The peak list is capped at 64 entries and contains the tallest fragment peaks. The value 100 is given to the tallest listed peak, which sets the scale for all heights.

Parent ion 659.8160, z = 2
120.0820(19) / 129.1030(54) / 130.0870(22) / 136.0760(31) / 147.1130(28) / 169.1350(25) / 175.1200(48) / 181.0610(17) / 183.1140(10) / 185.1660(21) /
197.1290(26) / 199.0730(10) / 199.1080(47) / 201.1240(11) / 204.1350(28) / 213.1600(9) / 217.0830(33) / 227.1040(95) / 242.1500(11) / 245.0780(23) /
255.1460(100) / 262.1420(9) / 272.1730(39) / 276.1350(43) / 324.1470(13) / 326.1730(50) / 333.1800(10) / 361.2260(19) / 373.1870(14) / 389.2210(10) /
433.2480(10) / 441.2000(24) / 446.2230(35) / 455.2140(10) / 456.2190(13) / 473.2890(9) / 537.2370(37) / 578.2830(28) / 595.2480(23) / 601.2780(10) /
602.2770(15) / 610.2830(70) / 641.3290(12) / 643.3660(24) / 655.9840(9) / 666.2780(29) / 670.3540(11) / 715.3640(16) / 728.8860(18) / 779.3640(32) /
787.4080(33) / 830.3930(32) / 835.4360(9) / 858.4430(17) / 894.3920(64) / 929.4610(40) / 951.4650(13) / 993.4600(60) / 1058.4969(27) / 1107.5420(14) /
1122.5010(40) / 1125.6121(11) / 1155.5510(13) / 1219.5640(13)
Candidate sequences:
1. VPEVDLEGM[+15.9949]EGK [99%]
Molecular formula: C55H91N13O22S
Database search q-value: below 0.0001
Residues whose order the peaks leave open: G8-M9
Peak annotations: y1-18 at 129.1030, y1-17 at 130.0870, y1 at 147.1130, a2 at 169.1350, b2 at 197.1290, y2 at 204.1350, b3 at 326.1730, y3 at 333.1800, int(PEVD) at 441.2000, y5 at 537.2370, y11-64^2+ at 578.2830, y11-18^2+ at 601.2780, y6-64 at 602.2770, y11^2+ at 610.2830, y6 at 666.2780, y7-64 at 715.3640, y7 at 779.3640, y8-64 at 830.3930, y8 at 894.3920, y9-64 at 929.4610, y9 at 993.4600, y10 at 1122.5010, y11-64 at 1155.5510, y11 at 1219.5640

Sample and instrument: The sample under study is from Arabidopsis thaliana. Experimental condition: strain: Col-0; genotype: wild type; material: seedlings (cotyledons); treatment: none (no lincomycin); time: 6 days after sowing; extract: soluble protein fraction. The proteins were cleaved with trypsin. Recorded on Q Exactive.